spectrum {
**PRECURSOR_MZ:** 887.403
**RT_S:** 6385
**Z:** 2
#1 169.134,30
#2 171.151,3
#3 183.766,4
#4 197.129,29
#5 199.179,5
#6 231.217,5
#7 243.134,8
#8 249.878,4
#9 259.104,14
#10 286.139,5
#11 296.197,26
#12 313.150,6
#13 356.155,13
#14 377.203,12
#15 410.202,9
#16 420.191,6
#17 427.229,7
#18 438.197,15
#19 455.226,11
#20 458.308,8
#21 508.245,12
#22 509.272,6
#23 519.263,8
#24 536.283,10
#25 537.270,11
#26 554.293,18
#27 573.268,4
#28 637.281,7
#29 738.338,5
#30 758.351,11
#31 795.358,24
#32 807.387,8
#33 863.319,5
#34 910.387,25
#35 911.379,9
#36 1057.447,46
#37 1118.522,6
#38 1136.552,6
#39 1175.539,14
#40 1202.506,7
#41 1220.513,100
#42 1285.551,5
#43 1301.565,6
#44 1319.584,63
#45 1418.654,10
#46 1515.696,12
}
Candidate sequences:
1. GSNPVVYFDGTEMTEK 99%
Theoretical neutral mass: 1772.7927 Da; Matched intensity: 81%; Cleavages seen: 11 of 15; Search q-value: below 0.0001; Protein: Thioredoxin domain-containing protein (aq_1669, O67585); Location: 86-101; Neutral mass: 1772.791 Da; Residues whose order the peaks leave open: G1-N3, T14-K16
Peak identities: 1220.51 -> y10, 1319.58 -> y11, 1057.45 -> y9, 169.13 -> internal PV-28, 197.13 -> internal PV, 296.20 -> internal PVV, 910.39 -> y8, 795.36 -> y7, 554.29 -> b6, 438.20 -> b5-17, 259.10 -> b3, 356.16 -> b4, 377.20 -> y3, 1515.70 -> y13, 508.25 -> y4, 455.23 -> b5, 537.27 -> b6-17, 758.35 -> y13^2, 1418.65 -> y12, 536.28 -> b6-18, 427.23 -> a5, 637.28 -> y5, 1202.51 -> y10-18, 509.27 -> internal VVYF, 1301.57 -> y11-18, 738.34 -> y6

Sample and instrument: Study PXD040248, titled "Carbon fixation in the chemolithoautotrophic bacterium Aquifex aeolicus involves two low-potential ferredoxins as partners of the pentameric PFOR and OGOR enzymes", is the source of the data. Taxon: Aquifex aeolicus. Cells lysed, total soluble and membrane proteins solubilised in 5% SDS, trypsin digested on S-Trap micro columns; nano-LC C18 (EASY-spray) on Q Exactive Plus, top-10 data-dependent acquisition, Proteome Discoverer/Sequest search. Sample details: strain: VF5; material: cells; medium: SME mineral medium with thiosulfate under H2/CO2; time: late exponential phase; extract: total protein extract (5% SDS), S-Trap digestion. Digestion enzyme: trypsin. Fragmentation: HCD.